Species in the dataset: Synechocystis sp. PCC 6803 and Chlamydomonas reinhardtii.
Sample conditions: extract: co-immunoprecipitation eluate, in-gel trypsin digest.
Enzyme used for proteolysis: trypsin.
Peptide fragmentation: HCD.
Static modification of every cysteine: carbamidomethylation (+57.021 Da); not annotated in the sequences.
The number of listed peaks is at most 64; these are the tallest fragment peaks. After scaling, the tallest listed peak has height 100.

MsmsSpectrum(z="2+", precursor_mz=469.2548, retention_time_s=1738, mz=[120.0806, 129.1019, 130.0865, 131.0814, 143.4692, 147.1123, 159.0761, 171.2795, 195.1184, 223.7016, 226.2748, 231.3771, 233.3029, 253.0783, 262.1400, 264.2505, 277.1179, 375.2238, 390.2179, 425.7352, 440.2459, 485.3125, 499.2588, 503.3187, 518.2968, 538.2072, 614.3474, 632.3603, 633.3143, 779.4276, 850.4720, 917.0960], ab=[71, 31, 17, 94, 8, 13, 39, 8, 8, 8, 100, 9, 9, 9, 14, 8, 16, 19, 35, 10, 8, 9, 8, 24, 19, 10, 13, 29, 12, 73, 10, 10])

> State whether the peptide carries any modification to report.
No modifications to list.

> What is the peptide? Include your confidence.
SAFEKLDK, very strong

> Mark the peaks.
ion	m/z
immonium F	120.0806
y1-H2O	129.1019
y1-NH3	130.0865
a2	131.0814
y1	147.1123
b2	159.0761
y2	262.1400
internal FE	277.1179
y3	375.2238
y6^2	390.2179
y7^2	425.7352
y4-H2O	485.3125
y4	503.3187
internal FEKL	518.2968
y5-H2O	614.3474
y5	632.3603
y6	779.4276
y7	850.4720